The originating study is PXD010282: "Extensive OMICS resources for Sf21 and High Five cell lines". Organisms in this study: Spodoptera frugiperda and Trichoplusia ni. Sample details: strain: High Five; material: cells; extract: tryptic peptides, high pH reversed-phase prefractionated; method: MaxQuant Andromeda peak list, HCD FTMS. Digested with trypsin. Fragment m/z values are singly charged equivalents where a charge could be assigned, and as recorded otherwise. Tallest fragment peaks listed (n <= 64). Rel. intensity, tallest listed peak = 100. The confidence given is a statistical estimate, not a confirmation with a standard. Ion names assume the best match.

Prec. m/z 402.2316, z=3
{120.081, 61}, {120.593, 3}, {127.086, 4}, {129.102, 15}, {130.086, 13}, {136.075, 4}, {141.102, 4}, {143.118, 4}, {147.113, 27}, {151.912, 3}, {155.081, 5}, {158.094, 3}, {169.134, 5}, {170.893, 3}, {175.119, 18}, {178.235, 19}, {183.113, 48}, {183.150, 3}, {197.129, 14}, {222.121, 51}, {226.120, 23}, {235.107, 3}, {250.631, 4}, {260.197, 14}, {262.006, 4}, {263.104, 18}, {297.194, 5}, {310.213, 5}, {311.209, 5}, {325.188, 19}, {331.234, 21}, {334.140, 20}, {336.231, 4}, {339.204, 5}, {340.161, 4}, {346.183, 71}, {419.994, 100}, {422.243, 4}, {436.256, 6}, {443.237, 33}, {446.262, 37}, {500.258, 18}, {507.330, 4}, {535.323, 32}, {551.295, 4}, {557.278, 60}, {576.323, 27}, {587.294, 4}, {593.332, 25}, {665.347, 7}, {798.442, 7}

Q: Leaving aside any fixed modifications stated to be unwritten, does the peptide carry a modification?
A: No modification to report.

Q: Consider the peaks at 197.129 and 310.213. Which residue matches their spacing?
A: A gap of 113.084 fits leucine or isoleucine (L/I), residue mass 113.084.

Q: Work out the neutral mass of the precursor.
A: 1203.673 Da, where the mass equals 3 times (m/z − 1.00728).

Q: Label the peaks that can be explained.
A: 175.119 [y1]; 346.183 [y4]; 443.237 [y5]; 222.121 [y5 2+]; 500.258 [y6]; 250.631 [y6 2+]; 557.278 [y7]; 197.129 [b2]; 310.213 [b3]; 535.323 [b6]; 158.094 [y1-NH3]; 169.134 [a2]; 507.330 [a6]; 226.120 [int(PGA)]; 325.188 [int(IGGP)]; 339.204 [int(IPGA)]; 436.256 [int(PIPGA)]

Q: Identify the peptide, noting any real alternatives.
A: VPIPGAIGGPGGGR
ID confidence: 99%

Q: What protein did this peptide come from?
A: Sm protein B (LOC118273054, A0A2H1VQ91, Spodoptera frugiperda), residues 95 to 108.